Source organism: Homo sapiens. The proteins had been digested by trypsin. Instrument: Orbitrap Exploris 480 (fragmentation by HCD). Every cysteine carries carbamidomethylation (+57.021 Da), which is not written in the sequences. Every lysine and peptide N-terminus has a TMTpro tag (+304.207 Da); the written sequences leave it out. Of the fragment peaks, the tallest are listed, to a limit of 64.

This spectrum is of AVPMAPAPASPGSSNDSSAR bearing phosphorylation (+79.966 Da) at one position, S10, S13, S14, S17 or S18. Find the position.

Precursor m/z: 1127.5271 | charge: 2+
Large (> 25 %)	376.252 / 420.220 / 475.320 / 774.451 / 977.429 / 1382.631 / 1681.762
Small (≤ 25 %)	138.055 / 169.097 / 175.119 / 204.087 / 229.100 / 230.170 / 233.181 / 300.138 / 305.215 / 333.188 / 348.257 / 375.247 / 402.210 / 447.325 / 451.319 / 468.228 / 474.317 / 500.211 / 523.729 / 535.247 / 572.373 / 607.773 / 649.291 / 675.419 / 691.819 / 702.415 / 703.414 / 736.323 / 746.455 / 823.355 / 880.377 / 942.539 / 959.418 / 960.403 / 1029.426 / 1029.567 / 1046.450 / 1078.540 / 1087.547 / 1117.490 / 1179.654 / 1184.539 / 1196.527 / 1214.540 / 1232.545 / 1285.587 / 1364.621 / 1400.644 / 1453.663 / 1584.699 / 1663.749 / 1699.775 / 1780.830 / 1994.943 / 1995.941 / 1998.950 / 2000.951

There is a fit between y8 at 823.355, y9 at 880.377 and y10 at 977.429 and S10, and none between y8 at 823.355, y9 at 880.377 and y10 at 977.429 and S13. The evidence from y7 at 736.323, y8 at 823.355 and y10 at 977.429 fits S10 and not S14. The signal assigned to y4 at 420.220, y7 at 736.323 and y10 at 977.429 is compatible with S10 and not with S17. The modification is assigned to S10: AVPMAPAPAS(ph)PGSSNDSSAR.

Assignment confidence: 99%
Labelled peaks: b2 at 475.320, b1 at 376.252, y10 at 977.429, y18-H3PO4 at 1681.762, y15-H3PO4 at 1382.631, y4 at 420.220, b5 at 774.451, b4 at 703.414, y13-H3PO4 at 1214.540, a2 at 447.325, parent-H3PO4++ at 1078.540, a1 at 348.257, b7 at 942.539, y16-H3PO4 at 1453.663, y10-H2O at 959.418, whole tag at 305.215, a4 at 675.419, y1 at 175.119, y7 at 736.323, a5 at 746.455, y8 at 823.355, y19-H3PO4 at 1780.830, internal-PMA at 300.138, y11-H3PO4 at 1046.450, y10-NH3 at 960.403, y14-H3PO4 at 1285.587, y17-H3PO4 at 1584.699, y11-H3PO4++ at 523.729, internal-PM at 229.100, b10-H3PO4 at 1179.654, y5 at 535.247, internal-PMAPA at 468.228, y13-H3PO4++ at 607.773, b3 at 572.373, y12-H3PO4 at 1117.490, y3 at 333.188, y6 at 649.291, y4-H2O at 402.210, y9 at 880.377, internal-AP at 169.097, y15-H3PO4++ at 691.819